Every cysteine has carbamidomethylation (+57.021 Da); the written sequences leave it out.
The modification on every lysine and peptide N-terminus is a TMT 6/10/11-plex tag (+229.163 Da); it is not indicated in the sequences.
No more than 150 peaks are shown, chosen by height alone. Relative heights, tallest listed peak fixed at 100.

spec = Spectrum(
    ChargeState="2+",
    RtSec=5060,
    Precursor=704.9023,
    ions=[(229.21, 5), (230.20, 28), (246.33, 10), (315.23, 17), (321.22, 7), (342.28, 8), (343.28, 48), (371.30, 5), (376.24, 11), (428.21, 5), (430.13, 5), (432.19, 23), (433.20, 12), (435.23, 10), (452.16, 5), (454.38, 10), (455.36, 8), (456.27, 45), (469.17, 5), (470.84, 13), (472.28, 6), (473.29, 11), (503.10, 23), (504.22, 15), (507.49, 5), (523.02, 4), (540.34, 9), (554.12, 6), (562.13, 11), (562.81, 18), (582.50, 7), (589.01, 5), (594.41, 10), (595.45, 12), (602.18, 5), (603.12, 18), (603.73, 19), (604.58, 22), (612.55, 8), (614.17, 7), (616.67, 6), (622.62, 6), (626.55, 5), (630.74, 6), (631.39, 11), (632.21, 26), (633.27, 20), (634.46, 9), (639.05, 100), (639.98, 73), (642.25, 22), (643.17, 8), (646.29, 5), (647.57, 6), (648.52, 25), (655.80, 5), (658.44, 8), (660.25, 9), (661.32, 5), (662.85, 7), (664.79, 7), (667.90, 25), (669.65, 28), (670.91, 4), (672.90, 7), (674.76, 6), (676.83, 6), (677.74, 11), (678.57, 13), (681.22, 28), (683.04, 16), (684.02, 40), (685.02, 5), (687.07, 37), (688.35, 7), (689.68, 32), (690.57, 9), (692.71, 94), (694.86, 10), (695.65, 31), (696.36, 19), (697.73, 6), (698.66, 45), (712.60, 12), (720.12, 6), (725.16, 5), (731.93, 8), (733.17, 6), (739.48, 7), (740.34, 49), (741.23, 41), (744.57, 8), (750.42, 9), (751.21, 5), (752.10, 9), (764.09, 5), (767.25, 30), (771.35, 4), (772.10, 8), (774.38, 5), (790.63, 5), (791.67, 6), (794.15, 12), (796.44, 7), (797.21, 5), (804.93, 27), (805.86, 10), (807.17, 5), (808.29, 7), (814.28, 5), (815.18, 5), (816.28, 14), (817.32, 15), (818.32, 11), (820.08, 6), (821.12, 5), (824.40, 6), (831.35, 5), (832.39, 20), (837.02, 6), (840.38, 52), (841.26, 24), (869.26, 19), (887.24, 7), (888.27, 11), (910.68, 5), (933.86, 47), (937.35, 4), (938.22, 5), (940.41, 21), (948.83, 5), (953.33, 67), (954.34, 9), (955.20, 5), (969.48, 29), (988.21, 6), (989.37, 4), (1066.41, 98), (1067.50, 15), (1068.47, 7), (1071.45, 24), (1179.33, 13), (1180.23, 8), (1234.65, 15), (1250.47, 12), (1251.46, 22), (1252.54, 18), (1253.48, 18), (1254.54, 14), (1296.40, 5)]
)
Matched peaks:
469.17: y3
767.25: y6
953.33: y7
1066.41: y8
343.28: b1
456.27: b2
642.25: b3
940.41: b6
1071.45: b7
1234.65: b8
452.16: y3-17
315.23: a1
428.21: a2
695.65: precursor-18^2+
643.17: b3 isotope
954.34: y7 isotope
1067.50: y8 isotope
Best candidate: ILWVQAMYR
Conf.: secure, 99%
Modifications: only the fixed ones
Precursor error: +0.1 ppm
Cleavages seen: 6 of 8
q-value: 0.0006
Measured neutral mass: 1407.790 Da
Stretches of unproven order: V4-A6

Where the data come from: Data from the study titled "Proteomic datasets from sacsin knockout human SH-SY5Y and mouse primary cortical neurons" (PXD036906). Sample from Mus musculus. Protease: trypsin. The method of fragmentation was CID. Fragment m/z values are accurate only to about 0.5.